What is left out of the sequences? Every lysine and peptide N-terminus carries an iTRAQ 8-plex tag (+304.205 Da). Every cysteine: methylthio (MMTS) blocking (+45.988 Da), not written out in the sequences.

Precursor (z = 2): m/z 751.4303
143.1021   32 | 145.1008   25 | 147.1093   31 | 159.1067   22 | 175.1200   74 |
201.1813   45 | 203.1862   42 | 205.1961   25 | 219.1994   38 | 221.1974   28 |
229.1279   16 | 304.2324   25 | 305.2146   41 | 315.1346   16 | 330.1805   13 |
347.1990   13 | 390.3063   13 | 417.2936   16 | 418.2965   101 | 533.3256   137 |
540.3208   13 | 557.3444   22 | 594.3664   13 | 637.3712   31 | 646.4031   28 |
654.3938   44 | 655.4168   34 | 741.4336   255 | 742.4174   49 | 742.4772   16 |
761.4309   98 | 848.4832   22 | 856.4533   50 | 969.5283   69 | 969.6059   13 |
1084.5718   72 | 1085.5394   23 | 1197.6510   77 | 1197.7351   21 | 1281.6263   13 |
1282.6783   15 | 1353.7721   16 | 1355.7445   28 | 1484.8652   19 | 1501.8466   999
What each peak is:
| m/z | ion |
|---|---|
| 1501.8466 | p |
| 741.4336 | y7 |
| 533.3256 | b2 |
| 418.2965 | b1 |
| 761.4309 | b4 |
| 175.1200 | y1 |
| 1084.5718 | y10 |
| 969.5283 | y9 |
| 856.4533 | y8 |
| 742.4174 | p-18^2 |
| 654.3938 | y6 |
| 305.2146 | cleaved tag |
| 637.3712 | y6-17 |
| 646.4031 | b3 |
| 557.3444 | y5 |
| 848.4832 | b5 |
| 229.1279 | y2-17 |
| 390.3063 | a1 |
| 330.1805 | y3-17 |
| 347.1990 | y3 |
| 540.3208 | y5-17 |
Best match: LDIDSPPITAR (almost certain, 99%)
Precursor mass error: +0.4 ppm
Explained intensity: 77%
Protein's organism: Homo sapiens
Neutral mass: 1500.846 Da

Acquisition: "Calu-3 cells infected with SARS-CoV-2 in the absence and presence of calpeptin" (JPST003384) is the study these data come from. organism=Homo sapiens. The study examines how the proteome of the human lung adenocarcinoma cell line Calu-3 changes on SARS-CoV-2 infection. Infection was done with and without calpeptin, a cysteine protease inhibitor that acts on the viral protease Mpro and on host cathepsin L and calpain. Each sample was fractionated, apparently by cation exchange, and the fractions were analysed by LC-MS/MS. Recorded for this sample: strain: Calu-3; material: cells. Peptides were generated by digestion with trypsin. Instrument used: TripleTOF 5600.